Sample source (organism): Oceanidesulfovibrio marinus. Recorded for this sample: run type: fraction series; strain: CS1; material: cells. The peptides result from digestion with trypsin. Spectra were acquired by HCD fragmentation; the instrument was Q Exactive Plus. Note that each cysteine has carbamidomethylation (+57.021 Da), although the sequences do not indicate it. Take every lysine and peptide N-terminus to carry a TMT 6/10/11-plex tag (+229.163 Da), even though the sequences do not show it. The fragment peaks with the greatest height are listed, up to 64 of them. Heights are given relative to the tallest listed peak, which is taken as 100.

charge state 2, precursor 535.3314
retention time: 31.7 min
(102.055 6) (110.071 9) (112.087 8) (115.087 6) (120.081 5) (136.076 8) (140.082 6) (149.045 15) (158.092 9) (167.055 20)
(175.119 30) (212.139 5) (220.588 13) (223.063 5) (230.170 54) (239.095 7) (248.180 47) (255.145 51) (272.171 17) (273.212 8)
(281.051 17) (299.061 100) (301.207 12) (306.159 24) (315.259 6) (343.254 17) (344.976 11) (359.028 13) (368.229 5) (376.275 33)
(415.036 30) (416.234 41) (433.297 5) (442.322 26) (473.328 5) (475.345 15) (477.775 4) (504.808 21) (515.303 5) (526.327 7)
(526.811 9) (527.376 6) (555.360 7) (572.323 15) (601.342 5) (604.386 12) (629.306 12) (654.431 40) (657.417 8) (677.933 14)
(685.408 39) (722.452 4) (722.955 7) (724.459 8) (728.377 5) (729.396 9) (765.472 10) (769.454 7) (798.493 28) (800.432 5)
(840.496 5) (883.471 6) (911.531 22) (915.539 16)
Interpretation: ADVGLLPR (99%)
Protein: Polyribonucleotide nucleotidyltransferase (pnp, A0ABX6NLN8) | Residues: 336-343 | Observed mass: 1068.648 Da | Residues the ladder does not order: none
Marked peaks: 112.087: R-17 immonium, 158.092: y1-17, 175.119: y1, 230.170: tag ion, 255.145: y2-17, 272.171: y2, 273.212: a1, 301.207: b1, 368.229: y3-17, 416.234: b2, 515.303: b3, 526.327: prec-18(2+), 555.360: y5, 572.323: b4, 654.431: y6, 657.417: a5, 685.408: b5, 769.454: y7, 798.493: b6